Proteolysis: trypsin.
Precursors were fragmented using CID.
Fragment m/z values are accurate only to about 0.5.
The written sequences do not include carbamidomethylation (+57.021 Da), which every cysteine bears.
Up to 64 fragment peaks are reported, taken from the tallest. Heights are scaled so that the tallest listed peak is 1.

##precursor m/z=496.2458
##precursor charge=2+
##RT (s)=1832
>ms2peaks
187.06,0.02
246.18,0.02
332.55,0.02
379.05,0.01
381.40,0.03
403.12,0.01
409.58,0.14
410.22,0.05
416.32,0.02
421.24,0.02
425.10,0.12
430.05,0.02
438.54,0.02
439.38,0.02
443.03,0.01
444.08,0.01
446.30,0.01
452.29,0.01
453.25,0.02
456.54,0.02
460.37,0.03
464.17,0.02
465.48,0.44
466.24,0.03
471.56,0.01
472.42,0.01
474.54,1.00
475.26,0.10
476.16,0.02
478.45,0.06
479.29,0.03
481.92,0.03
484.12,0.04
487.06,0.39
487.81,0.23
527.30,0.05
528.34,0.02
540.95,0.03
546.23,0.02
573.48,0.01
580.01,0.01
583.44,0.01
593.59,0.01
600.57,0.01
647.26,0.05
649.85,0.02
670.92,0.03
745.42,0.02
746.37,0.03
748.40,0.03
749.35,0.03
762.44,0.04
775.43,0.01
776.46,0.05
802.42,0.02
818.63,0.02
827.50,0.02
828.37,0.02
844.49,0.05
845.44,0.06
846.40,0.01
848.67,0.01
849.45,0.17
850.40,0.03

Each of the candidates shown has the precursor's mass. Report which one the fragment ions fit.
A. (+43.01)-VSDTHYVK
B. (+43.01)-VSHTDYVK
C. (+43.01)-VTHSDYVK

The answer is A, (+43.01)-VSDTHYVK. Matched b and y fragment ions: 12 for A, 9 for B and 9 for C.

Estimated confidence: 85%
Fragment matches:
  246.18 y2
  425.10 y7(2+)
  487.06 precursor-H2O(2+)
  745.42 y6-NH3
  746.37 b6
  762.44 y6
  845.44 b7
  846.40 b7 M+1
  849.45 y7
  850.40 y7 M+1